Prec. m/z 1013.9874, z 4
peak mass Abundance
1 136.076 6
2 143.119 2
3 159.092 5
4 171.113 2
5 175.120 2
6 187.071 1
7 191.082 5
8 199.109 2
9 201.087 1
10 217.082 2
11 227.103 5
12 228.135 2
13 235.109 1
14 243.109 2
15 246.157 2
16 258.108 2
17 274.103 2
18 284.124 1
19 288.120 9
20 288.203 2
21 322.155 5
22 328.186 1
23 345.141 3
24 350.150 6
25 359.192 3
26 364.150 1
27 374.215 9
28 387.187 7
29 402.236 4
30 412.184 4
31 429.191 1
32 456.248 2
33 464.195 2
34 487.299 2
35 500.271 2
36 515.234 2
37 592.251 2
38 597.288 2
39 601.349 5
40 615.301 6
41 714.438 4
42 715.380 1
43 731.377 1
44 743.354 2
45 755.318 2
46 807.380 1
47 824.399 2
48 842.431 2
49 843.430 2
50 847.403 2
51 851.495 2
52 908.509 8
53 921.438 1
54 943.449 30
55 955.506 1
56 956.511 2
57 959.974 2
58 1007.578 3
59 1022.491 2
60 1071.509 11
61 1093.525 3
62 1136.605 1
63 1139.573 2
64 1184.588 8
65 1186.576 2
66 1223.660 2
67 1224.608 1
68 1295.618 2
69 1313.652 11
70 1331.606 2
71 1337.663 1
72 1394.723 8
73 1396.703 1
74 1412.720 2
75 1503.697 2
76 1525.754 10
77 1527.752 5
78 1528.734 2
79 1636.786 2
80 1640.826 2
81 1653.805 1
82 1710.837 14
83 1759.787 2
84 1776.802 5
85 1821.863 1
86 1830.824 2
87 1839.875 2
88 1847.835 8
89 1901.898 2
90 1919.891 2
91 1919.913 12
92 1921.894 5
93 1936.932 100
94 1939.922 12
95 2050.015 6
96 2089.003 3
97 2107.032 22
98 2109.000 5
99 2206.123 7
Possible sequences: unidentified

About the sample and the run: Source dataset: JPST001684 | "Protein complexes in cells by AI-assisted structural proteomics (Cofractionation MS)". This one is from Bacillus subtilis subsp. subtilis str. 168. Conditions of this sample: strain: 168. Proteolysis: trypsin. For these measurements the instrument was Q Exactive.